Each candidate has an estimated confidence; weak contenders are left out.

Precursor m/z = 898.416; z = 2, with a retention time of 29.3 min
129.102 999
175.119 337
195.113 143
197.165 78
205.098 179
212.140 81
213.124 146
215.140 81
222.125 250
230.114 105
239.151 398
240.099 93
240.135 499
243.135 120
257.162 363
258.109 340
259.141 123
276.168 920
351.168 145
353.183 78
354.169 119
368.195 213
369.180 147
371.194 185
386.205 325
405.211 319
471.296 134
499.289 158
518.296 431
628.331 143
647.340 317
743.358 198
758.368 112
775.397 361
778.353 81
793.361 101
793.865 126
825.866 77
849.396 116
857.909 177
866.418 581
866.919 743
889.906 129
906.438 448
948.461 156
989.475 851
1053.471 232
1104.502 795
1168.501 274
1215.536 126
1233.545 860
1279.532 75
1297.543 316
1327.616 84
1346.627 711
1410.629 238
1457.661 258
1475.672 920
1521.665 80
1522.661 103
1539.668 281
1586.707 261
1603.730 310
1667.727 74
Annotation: 175.119: y1, 215.140: internal-EL-CO, 230.114: internal-QE-CO, 239.151: b2-H2O, 240.099: internal-QE-H2O, 240.135: b2-NH3, 243.135: internal-EL, 257.162: b2, 258.109: internal-QE, 259.141: y2-NH3, 276.168: y2, 353.183: internal-QEL-H2O, 368.195: b3-H2O, 369.180: b3-NH3, 371.194: internal-QEL, 386.205: b3, 405.211: y3, 471.296: a4, 499.289: b4, 518.296: y4, 628.331: b5, 647.340: y5, 743.358: b6, 758.368: y6-NH3, 775.397: y6, 866.418: parent-CH4SO²⁺, 866.919: parent-CH4SO²⁺ isotope, 889.906: parent-NH3²⁺, 906.438: y7, 989.475: y8-CH4SO, 1053.471: y8, 1104.502: y9-CH4SO, 1168.501: y9, 1233.545: y10-CH4SO, 1279.532: y10-H2O, 1297.543: y10, 1327.616: b11-CH4SO, 1346.627: y11-CH4SO, 1410.629: y11, 1475.672: y12-CH4SO, 1521.665: y12-H2O, 1522.661: y12-H2O isotope, 1539.668: y12, 1603.730: y13-CH4SO, 1667.727: y13
Leading candidate: KQELEDM(+15.99)MQELETR [confident, 98%]
Modifications: oxidation on M7
Formula: C72H122N20O29S2
Calculated monoisotopic mass: 1794.8128 Da
Intensity explained: 80%
Bonds covered: 13 of 13
Neutral mass: 1794.817 Da
Order taken from the database: none

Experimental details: The specimen is from Drosophila melanogaster. Recorded for this sample: strain: Schneider 2 (S2) cells; material: cultured cells; medium: Sf-900II serum-free medium. The proteins underwent trypsin digestion.